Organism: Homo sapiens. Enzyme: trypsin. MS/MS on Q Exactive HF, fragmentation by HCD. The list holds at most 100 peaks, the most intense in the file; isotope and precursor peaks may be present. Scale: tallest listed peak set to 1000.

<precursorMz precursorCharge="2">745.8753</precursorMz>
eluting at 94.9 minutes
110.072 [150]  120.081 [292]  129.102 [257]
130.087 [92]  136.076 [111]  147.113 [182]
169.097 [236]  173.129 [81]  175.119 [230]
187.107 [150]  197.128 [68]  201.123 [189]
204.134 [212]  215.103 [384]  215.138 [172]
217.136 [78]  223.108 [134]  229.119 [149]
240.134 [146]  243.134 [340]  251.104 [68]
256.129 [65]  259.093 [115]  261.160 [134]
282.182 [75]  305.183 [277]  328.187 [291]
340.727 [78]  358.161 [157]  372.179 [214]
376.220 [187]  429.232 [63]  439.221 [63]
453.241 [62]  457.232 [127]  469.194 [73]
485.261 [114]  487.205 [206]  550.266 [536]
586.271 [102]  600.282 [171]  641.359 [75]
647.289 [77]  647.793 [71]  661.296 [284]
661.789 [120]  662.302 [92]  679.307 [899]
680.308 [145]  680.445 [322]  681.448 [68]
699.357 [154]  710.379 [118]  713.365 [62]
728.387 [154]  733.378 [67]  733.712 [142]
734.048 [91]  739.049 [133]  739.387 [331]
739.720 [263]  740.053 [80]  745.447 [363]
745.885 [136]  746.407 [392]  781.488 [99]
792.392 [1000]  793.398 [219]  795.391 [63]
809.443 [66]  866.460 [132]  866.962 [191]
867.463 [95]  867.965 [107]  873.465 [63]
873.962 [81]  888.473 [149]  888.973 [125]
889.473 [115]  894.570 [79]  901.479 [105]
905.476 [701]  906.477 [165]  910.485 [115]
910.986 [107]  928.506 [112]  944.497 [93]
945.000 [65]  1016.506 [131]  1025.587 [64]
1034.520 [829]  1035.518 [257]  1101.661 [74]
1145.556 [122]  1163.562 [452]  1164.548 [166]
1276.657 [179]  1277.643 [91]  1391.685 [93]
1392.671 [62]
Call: VDLEELIEC(+71.04)ATGK
Confidence: 99%
Modified residues: propionamide on C9
Calculated mass: 1489.7334 Da
Precursor mass error: +1.8 ppm
Share of listed intensity explained: 57%
Cleavages seen: 12 of 12
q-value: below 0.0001
Species: Homo sapiens
Observed mass: 1489.736 Da
Order taken from the database: none
Peaks accounted for: 147.113 y1; 204.134 y2; 305.183 y3; 376.220 y4; 550.266 y5; 679.307 y6; 792.392 y7; 905.476 y8; 453.241 y8++; 1034.520 y9; 1163.562 y10; 1276.657 y11; 1391.685 y12; 215.103 b2; 328.187 b3; 457.232 b4; 586.271 b5; 699.357 b6; 129.102 y1-H2O; 130.087 y1-NH3; 661.296 y6-H2O; 1016.506 y9-H2O; 1145.556 y10-H2O; 439.221 b4-H2O; 187.107 a2; 429.232 a4; 201.123 int(DL-CO); 215.138 int(LE-CO); 229.119 int(DL); 243.134 int(LE); 259.093 int(EE); 358.161 int(DLE); 372.179 int(LEE); 485.261 int(LEEL); 487.205 int(DLEE); 662.302 y6-H2O isotope; 680.308 y6 isotope; 793.398 y7 isotope; 906.477 y8 isotope; 1035.518 y9 isotope